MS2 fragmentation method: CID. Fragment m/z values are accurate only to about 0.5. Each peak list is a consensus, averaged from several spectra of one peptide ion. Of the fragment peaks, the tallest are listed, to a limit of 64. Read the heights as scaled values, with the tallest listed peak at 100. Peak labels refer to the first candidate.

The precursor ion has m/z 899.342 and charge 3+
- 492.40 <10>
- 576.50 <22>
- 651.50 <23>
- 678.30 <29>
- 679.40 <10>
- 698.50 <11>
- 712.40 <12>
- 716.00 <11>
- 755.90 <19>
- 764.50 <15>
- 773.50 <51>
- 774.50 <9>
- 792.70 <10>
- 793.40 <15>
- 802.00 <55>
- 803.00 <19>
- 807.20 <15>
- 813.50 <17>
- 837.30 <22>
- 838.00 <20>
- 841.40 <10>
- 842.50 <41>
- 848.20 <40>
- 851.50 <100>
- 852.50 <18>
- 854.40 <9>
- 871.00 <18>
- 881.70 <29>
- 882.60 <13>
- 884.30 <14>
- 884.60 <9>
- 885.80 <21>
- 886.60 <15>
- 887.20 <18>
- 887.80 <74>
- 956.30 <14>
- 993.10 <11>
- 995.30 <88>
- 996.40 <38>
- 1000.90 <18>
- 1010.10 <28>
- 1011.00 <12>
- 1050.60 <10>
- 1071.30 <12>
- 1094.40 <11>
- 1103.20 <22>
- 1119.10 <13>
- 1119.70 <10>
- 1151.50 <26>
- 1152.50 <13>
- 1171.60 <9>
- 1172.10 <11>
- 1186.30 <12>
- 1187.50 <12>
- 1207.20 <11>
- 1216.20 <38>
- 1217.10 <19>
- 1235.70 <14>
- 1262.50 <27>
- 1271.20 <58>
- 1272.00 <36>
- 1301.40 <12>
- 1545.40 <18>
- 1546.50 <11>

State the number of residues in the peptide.
24 amino acid residues.

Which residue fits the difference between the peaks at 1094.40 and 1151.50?
The match is glycine (G): gap 57.10, residue mass 57.02.

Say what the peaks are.
y4 492.40 | y6 678.30 | y7 807.20 | y9 995.30 | y10 1094.40 | y11 1151.50 | y11++ 576.50 | y13++ 698.50 | y14++ 755.90 | y15++ 813.50 | y16++ 871.00 | y18++ 993.10 | y19++ 1050.60 | y20++ 1119.10 | y22++ 1216.20 | b6 712.40 | b7 841.40 | b8 956.30 | b9 1071.30 | b10 1186.30 | b11 1301.40 | b11++ 651.50 | b12++ 716.00 | b13 1545.40 | b13++ 773.50 | b14++ 802.00 | b15++ 851.50 | b18++ 1010.10 | b20++ 1103.20 | b21++ 1171.60 | b22++ 1235.70 | b23++ 1271.20 | b15-H2O++ 842.50 | b18-H2O++ 1000.90 | y6 iso1 679.40 | y9 iso1 996.40 | y11 iso1 1152.50 | b13 iso1 1546.50

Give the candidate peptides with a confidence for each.
HQGHHDEDDDDEDGVSTEGEHQAH, very high, 99%

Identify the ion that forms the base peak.
What appears at m/z 851.50 is b15++, namely the first 15 residues (HQGHHDEDDDDEDGV), charge 2+.

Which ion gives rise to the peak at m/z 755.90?
For m/z 755.90, the assignment is y14++: the last 14 residues (DEDGVSTEGEHQAH), charge 2+.

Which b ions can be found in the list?
b6, b7, b8, b9, b10, b11, b12, b13, b14, b15, b18, b20, b21, b22 and b23.